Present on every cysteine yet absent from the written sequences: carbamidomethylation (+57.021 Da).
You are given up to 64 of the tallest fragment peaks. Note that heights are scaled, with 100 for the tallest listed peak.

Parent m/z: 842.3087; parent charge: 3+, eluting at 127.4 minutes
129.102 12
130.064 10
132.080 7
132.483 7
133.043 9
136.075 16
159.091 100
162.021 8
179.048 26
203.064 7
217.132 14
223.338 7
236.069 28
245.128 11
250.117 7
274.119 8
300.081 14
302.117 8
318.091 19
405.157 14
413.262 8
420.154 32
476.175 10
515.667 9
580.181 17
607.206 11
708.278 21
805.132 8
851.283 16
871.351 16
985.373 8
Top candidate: DSDWPFCSDEDWNYKCPSGC
Est. probability: 90%
Other candidates: none
Chemical formula: C107H141N27O39S3 | Monoisotopic mass: 2523.9042 Da | Mass error: +0.0 ppm | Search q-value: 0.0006 | Source protein: Fibrinogen alpha chain (FGA, P02671) | Measured neutral mass: 2523.904 Da | Specificity: one end was not made by the enzyme
Peak identities: {"133.04": "C(cam) immonium", "136.08": "Y immonium", "159.09": "W immonium", "179.05": "y_1", "203.06": "b_2", "217.13": "PF-CO internal", "236.07": "y_2", "245.13": "PF internal", "300.08": "b_3-H2O", "318.09": "b_3", "405.16": "PFC internal", "420.15": "y_4", "580.18": "y_5", "708.28": "y_6", "871.35": "y_7", "985.37": "y_8"}

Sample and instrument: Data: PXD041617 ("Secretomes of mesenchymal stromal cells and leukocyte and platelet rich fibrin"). Source organism: Homo sapiens. The study compares the secreted proteome of human bone marrow mesenchymal stromal cells with that of leukocyte- and platelet-rich fibrin, an established growth-factor therapy, in the context of wound healing and regeneration. Conditioned media from three donors per group were analysed by label-free quantitative proteomics, with an additional pooled sample per group. Recorded for this sample: material: L-PRF conditioned medium; extract: conditioned medium, 3 kDa ultrafiltration. The digesting enzyme was trypsin. Spectra from LTQ Orbitrap Elite, fragmentation method HCD.